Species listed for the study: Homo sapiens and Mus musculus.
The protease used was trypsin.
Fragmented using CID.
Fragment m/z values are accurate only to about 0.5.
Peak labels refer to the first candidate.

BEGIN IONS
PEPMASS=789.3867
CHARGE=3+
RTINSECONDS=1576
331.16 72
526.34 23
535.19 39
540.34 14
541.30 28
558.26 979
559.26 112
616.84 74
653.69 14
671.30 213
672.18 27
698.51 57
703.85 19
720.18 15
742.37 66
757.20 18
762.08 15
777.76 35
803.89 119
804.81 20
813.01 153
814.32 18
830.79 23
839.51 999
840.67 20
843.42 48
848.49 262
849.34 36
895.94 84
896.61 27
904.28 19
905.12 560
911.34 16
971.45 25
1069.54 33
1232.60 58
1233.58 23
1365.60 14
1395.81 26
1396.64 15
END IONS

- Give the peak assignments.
  558.26: y5
671.30: y6
742.37: y7
843.42: y8
971.45: y9
331.16: b1
1069.54: b8
1232.60: b9
616.84: b9^2+
1395.81: b10
698.51: b10^2+
813.01: b12^2+
905.12: b14^2+
541.30: y5-NH3
803.89: b12-H2O^2+
839.51: b13-H2O^2+
895.94: b14-H2O^2+
848.49: b13^2+ or y15-H2O^2+
559.26: y5 isotope
672.18: y6 isotope
1233.58: b9 isotope
1396.64: b10 isotope

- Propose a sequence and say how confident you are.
  (+229.16)-TPPQEETGYYQTALPGNDR
Estimated confidence: 99%